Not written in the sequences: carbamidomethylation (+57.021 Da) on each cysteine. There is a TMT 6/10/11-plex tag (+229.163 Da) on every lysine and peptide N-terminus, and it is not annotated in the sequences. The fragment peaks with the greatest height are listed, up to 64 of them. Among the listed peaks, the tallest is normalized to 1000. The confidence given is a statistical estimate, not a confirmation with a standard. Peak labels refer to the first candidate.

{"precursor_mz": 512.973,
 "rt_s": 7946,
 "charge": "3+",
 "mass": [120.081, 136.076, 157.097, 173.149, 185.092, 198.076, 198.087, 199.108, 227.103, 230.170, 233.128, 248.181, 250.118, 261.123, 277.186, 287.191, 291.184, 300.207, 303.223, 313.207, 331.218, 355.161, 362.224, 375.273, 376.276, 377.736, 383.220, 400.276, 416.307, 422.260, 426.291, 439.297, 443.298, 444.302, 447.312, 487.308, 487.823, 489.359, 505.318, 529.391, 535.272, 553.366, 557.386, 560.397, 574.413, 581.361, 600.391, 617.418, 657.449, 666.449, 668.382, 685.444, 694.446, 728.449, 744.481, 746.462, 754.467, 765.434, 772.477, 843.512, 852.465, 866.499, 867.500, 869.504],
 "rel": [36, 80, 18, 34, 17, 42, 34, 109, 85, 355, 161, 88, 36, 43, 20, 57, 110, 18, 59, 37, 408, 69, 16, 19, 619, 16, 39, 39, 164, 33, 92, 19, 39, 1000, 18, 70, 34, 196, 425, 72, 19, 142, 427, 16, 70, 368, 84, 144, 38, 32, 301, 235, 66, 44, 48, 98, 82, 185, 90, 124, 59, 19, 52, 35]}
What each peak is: 376.276 y1 +K | 505.318 y2 +E | 668.382 y3 +Y | 765.434 y4 +P | 383.220 y4²⁺ | 852.465 y5 +S | 331.218 b1 +T | 444.302 b2 +I | 557.386 b3 +I | 685.444 b4 +Q | 772.477 b5 +S | 487.308 y2-H2O | 426.291 b2-H2O | 754.467 b5-H2O | 303.223 a1 | 416.307 a2 | 529.391 a3 | 657.449 a4 | 744.481 a5 | 157.097 SP-CO internal | 185.092 SP internal | 233.128 PY-CO internal | 261.123 PY internal | 136.076 immonium Y | 230.170 intact tag
Likeliest peptide: TIIQSPYEK (0.99)
Calculated monoisotopic mass: 1535.8965 Da; Share of listed intensity explained: 67%; Backbone bonds with an ion: 8 of 8; Species: Homo sapiens; Residues whose order the peaks leave open: none

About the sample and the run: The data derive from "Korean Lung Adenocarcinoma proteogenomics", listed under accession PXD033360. Sample species: Homo sapiens. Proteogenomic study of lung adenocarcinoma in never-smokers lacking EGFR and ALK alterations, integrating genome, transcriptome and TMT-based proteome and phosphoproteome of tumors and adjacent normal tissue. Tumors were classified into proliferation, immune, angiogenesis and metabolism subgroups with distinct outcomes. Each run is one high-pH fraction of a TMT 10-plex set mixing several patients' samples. Sample conditions: material: lung tissue; clinical group: never-smoker lung adenocarcinoma without EGFR or ALK alteration; extract: tryptic peptides, high-pH reversed-phase fraction, global proteome; fraction: 9. The proteins had been digested by trypsin. Spectra were recorded on Q Exactive using HCD fragmentation.